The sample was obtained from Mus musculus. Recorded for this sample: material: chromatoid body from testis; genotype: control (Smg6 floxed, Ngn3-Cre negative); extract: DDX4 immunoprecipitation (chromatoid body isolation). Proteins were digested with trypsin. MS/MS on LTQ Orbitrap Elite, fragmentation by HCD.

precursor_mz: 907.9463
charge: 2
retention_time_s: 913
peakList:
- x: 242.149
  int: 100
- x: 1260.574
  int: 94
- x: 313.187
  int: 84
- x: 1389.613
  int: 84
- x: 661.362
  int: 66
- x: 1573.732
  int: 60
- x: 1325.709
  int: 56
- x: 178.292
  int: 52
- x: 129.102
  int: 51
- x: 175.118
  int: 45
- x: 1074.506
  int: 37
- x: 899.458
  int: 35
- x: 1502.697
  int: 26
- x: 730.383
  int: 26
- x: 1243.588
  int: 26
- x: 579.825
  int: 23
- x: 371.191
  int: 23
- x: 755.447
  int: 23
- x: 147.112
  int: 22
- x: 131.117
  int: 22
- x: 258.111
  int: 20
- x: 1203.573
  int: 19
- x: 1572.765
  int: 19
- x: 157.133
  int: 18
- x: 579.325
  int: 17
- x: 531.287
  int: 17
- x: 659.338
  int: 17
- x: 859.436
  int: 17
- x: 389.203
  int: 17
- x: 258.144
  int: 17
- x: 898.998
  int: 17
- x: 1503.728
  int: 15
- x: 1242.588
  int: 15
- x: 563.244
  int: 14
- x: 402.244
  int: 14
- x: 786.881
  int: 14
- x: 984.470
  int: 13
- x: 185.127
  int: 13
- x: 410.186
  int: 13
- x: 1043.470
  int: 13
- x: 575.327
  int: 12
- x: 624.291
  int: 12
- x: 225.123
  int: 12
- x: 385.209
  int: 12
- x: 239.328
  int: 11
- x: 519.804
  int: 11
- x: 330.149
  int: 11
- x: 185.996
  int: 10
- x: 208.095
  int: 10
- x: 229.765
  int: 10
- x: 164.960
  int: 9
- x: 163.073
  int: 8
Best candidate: LQALEGENTEAQELNR
Est. probability: 99%
PTMs: none
Formula: C74H123N23O30
Calculated monoisotopic mass: 1813.8806 Da
Mass error: -1.4 ppm
Share of listed intensity explained: 50%
Bonds covered: 12 of 15
Protein's organism: Mus musculus
Measured neutral mass: 1813.878 Da
Residues the ladder does not order: L1-Q2, N8-T9, L14-N15
Peak assignments:
mz,ion
242.149,b2+
1260.574,y11+
313.187,b3+
1389.613,y12+
1573.732,y14+
175.118,y1+
1074.506,y9+
1502.697,y13+
730.383,y6+
371.191,QEL internal
1203.573,y10+
157.133,AL-CO internal
531.287,y4+
659.338,y5+
859.436,y7+
402.244,y3+
185.127,AL internal
225.123,b2-NH3+